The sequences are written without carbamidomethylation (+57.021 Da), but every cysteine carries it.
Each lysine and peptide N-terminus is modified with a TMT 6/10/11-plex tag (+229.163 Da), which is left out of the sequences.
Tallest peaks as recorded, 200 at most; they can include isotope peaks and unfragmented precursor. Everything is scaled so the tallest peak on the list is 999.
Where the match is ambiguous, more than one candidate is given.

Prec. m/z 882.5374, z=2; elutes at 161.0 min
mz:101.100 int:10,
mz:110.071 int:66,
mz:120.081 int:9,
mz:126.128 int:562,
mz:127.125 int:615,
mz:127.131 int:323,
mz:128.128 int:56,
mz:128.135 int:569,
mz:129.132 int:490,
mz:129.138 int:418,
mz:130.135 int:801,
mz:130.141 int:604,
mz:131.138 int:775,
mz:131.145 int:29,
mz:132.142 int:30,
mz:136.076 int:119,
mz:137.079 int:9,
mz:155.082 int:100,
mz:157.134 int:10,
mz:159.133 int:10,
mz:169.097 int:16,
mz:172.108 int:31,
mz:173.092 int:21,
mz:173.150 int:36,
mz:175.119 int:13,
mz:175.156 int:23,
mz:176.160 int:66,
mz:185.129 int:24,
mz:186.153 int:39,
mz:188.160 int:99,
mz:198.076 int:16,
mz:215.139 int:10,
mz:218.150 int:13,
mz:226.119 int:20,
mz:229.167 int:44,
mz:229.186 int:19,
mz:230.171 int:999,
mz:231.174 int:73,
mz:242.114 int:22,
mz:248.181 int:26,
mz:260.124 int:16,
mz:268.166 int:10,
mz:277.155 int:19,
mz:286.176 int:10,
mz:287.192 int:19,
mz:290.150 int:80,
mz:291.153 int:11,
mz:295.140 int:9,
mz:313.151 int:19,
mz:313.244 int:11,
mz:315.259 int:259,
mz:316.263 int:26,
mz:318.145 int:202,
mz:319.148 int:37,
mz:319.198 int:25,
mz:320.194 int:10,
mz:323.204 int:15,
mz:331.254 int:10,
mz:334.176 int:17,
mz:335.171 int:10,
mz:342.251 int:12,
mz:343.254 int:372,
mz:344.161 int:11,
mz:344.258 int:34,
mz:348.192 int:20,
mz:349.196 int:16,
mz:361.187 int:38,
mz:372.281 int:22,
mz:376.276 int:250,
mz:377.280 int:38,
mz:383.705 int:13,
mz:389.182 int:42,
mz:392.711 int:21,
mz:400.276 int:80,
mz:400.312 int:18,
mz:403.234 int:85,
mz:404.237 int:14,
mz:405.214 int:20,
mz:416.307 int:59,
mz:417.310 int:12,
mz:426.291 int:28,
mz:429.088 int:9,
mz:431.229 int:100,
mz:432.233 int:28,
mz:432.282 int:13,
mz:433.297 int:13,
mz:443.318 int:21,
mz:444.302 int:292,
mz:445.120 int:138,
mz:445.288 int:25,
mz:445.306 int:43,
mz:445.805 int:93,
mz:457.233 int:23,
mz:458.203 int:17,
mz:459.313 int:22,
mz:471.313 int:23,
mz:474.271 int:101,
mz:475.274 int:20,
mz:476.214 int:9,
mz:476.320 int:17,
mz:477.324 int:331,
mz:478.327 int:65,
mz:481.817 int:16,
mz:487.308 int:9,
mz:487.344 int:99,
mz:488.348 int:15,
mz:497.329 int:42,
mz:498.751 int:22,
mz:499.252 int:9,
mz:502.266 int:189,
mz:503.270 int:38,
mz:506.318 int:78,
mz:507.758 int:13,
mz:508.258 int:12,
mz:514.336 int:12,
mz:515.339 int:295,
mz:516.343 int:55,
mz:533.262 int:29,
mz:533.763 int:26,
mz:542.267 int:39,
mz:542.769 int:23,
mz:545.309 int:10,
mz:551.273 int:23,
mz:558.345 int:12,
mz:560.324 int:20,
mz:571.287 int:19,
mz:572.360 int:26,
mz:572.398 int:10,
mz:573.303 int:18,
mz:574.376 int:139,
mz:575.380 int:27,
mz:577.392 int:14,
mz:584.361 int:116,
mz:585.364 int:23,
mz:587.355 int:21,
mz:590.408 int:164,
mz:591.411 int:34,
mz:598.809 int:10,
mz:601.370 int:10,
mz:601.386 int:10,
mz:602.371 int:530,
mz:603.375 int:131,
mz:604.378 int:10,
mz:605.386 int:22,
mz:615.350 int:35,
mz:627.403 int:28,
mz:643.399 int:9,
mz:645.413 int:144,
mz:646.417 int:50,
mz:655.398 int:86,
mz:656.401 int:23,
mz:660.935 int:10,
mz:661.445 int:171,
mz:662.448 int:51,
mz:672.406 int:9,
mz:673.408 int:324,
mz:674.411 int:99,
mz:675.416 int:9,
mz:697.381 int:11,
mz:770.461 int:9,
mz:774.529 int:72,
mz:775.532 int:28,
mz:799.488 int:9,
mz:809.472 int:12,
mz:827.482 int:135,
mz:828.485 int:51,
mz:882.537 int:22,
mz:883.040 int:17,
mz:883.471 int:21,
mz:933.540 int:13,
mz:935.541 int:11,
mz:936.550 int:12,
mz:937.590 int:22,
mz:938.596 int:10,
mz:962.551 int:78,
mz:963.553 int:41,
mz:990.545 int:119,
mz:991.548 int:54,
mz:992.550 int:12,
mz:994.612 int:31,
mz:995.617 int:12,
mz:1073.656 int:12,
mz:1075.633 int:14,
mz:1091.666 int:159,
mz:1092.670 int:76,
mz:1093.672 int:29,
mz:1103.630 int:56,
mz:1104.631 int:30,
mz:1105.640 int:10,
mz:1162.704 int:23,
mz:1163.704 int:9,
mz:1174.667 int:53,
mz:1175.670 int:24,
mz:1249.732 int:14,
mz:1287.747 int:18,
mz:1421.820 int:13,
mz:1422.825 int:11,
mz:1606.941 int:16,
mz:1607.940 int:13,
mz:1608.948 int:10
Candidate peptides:
- LTASAPGYLAITK (confident, 99%)
Elemental formula: C76[13C]8H140N16[15N]2O22
Calculated monoisotopic mass: 1763.0599 Da
Precursor mass error: +0.2 ppm
Backbone bonds with an ion: 12 of 12
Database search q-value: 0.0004
From protein: Carboxypeptidase E (CPE, P16870)
Position in protein: 421-433
Protein's organism: Homo sapiens
Matched peaks: 126.128 [reporter ion] | 127.125 [reporter ion] | 127.131 [reporter ion] | 128.128 [reporter ion] | 128.135 [reporter ion] | 129.132 [reporter ion] | 129.138 [reporter ion] | 130.135 [reporter ion] | 130.141 [reporter ion] | 131.138 [reporter ion] | 131.145 [reporter ion] | 132.142 [reporter ion isotope] | 136.076 [immonium Y] | 137.079 [immonium Y isotope] | 155.082 [int(PG)] | 157.134 [int(LA-CO)] | 169.097 [int(AP)] | 173.092 [int(TA)] | 185.129 [int(LA)] | 215.139 [int(IT)] | 226.119 [int(APG)] | 230.171 [tag ion] | 231.174 [tag ion isotope] | 242.114 [int(TAS-H2O)] | 260.124 [int(TAS)] | 268.166 [int(AIT-H2O)] | 277.155 [int(YL)] | 286.176 [int(AIT)] | 313.151 [int(SAPG)] | 315.259 [a_1] | 316.263 [a_1 isotope] | 318.145 [int(PGY)] | 319.148 [int(PGY) isotope] | 334.176 [int(GYL)] | 343.254 [b_1] | 344.258 [b_1 isotope] | 348.192 [int(YLA)] | 376.276 [y_1] | 377.280 [y_1 isotope] | 389.182 [int(APGY)] | 405.214 [int(GYLA)] | 416.307 [a_2] | 417.310 [a_2 isotope] | 426.291 [b_2-H2O] | 431.229 [int(PGYL)] | 432.233 [int(PGYL) isotope] | 444.302 [b_2] | 445.306 [b_2 isotope] | 459.313 [y_2-H2O] | 477.324 [y_2] | 478.327 [y_2 isotope] | 487.344 [a_3] | 488.348 [a_3 isotope] | 497.329 [b_3-H2O] | 502.266 [int(PGYLA)] | 503.270 [int(PGYLA) isotope] | 515.339 [b_3] | 516.343 [b_3 isotope] | 572.398 [y_3-H2O] | 574.376 [a_4] | 575.380 [a_4 isotope] | 584.361 [b_4-H2O] | 585.364 [b_4-H2O isotope] | 590.408 [y_3] | 591.411 [y_3 isotope] | 602.371 [b_4] | 603.375 [b_4 isotope] | 604.378 [b_4 2nd isotope] | 615.350 [int(PGYLAI)] | 645.413 [a_5] | 646.417 [a_5 isotope] | 655.398 [b_5-H2O] | 656.401 [b_5-H2O isotope] | 661.445 [y_4] | 662.448 [y_4 isotope] | 673.408 [b_5] | 674.411 [b_5 isotope] | 675.416 [b_5 2nd isotope] | 770.461 [b_6] | 774.529 [y_5] | 775.532 [y_5 isotope] | 799.488 [a_7] | 809.472 [b_7-H2O] | 827.482 [b_7] | 828.485 [b_7 isotope] | 882.537 [p^2+] | 883.040 [p^2+ isotope] | 937.590 [y_6] | 938.596 [y_6 isotope] | 962.551 [a_8] | 963.553 [a_8 isotope] | 990.545 [b_8] | 991.548 [b_8 isotope] | 992.550 [b_8 2nd isotope] | 994.612 [y_7] | 995.617 [y_7 isotope] | 1073.656 [y_8-H2O] | 1075.633 [a_9] | 1091.666 [y_8] | 1092.670 [y_8 isotope] | 1093.672 [y_8 2nd isotope] | 1103.630 [b_9] | 1104.631 [b_9 isotope] | 1105.640 [b_9 2nd isotope] | 1162.704 [y_9] | 1163.704 [y_9 isotope] | 1174.667 [b_10] | 1175.670 [b_10 isotope] | 1249.732 [y_10] | 1287.747 [b_11] | 1421.820 [y_12] | 1422.825 [y_12 isotope]

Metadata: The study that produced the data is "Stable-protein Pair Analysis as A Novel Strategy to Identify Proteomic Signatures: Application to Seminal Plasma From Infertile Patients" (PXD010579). The sample material stems from Homo sapiens. Sample conditions: material: seminal plasma. The digesting enzyme was trypsin. Fragment spectra were generated by HCD and measured on LTQ Orbitrap Velos.